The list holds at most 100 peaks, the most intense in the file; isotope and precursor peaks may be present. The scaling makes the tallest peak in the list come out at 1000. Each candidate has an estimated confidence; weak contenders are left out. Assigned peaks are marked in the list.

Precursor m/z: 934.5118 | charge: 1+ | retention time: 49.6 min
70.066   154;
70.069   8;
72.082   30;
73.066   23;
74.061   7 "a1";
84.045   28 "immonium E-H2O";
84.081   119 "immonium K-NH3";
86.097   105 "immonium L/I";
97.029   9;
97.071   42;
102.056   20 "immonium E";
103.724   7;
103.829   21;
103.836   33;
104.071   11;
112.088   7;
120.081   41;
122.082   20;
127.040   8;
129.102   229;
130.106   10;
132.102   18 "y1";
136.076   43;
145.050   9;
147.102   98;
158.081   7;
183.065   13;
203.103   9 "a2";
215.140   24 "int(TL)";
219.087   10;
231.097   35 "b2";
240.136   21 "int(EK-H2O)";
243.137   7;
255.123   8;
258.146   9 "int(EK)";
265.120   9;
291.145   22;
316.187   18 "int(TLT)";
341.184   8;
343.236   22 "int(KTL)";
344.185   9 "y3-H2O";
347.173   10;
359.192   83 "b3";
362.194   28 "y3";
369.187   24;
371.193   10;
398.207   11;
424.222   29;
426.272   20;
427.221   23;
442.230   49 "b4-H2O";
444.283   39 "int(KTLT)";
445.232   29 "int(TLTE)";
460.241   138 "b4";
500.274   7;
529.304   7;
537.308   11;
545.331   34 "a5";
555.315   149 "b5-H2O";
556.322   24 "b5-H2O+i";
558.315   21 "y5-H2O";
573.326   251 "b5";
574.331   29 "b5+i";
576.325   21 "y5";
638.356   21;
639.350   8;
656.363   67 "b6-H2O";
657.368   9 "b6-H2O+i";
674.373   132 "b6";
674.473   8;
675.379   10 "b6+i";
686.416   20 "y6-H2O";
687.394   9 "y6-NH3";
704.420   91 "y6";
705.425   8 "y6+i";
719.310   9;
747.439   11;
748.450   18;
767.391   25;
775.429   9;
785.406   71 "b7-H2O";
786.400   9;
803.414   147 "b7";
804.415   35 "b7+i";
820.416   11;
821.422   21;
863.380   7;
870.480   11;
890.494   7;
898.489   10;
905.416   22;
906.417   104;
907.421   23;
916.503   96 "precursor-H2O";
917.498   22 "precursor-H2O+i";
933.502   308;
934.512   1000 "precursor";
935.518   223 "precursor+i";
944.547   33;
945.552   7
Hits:
- TEKTLTEL | 99%
PTMs: none | Precursor mass error: +2.8 ppm | Bond coverage: 6 of 7 | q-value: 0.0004 | From protein: Synaptosomal-associated protein 23 (SNAP23, O00161) | Species: Homo sapiens

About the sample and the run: Sample organism: Homo sapiens. HLA class I peptides immunopurified from 1x10^9 cells with W6/32 antibody, eluted with 1% TFA, 5 kDa filtered; Reprosil C18-Aqua capillary column, 180 min 7-40% acetonitrile gradient, Q Exactive Plus data-dependent MS/MS. Conditions of this sample: strain: HMy2.C1R transfected with HLA-B*40:02; material: B lymphoblastoid cells; extract: HLA class I-bound peptides (W6/32 immunoaffinity, acid elution). Enzyme field: none; sample not digested. The fragmentation method was HCD.